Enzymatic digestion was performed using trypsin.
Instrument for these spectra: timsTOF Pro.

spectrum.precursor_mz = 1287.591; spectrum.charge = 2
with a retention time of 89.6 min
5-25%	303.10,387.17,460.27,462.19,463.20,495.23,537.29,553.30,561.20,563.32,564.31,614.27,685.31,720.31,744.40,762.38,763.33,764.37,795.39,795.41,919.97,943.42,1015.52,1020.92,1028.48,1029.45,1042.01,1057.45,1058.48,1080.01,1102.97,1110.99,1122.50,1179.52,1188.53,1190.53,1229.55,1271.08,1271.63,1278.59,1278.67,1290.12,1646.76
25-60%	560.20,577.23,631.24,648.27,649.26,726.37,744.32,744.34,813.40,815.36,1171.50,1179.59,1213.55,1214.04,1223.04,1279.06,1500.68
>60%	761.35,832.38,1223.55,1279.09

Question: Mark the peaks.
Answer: b4 = 462.19 | b5-NH3 = 560.20 | b5 = 577.23 | b6-NH3 = 631.24 | b6 = 648.27 | y6 = 726.37 | b7-NH3 = 744.32 | b7 = 761.35 | y7-H2O = 795.39 | y7 = 813.40 | b8-NH3 = 815.36 | b8 = 832.38 | b9-H2O = 943.42 | y9 = 1057.45 | y10 = 1171.50 | y21-NH3++ = 1179.52 | b22-NH3++ = 1213.55 | y22++ = 1223.55 | prec-H2O++ = 1278.59 | prec-NH3++ = 1279.09 | y13 = 1500.68 | b15 = 1646.76

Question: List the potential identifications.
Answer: QAFDDAIAELDTLNEDSYKDSTL - confident, 99%

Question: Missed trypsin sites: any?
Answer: Total missed: 1 (after K19).

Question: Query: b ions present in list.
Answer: b4, b5, b6, b7, b8 and b15.